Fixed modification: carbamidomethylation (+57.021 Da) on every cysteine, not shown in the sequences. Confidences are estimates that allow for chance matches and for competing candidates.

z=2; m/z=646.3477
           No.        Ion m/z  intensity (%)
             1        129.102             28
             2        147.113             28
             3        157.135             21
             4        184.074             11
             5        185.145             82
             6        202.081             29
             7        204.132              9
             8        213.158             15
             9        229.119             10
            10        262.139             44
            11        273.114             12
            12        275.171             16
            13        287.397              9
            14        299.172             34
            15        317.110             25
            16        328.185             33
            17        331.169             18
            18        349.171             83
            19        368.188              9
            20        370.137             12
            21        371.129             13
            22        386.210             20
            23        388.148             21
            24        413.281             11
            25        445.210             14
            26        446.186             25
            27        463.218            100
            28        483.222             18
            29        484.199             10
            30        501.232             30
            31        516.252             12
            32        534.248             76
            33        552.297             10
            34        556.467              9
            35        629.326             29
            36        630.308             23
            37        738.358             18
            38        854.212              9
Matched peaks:
- y1 +K, 147.113
- y2 +G, 204.132
- y3 +A, 275.171
- b2 +VI, 213.158
- b3 +D, 328.185
- y1-18, 129.102
Best match: VIDLIGEGGYAGK
Probability: 90%
Competing matches: nothing close
Modifications: none | Formula: C58H94N14O19 | Explained intensity: 13% | Protein: DUF2179 domain-containing protein (SP_1111, A0A0H2UPY2) | Observed mass: 1290.681 Da | Order taken from the database: V1-I2, L4-Y10

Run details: Source organism: Streptococcus pneumoniae TIGR4. Experimental condition: strain: TIGR4; material: purified 70S ribosome; extract: in-gel trypsin digest, three gel slices. Digestion was done with trypsin. The experiment used Q Exactive HF as its mass spectrometer.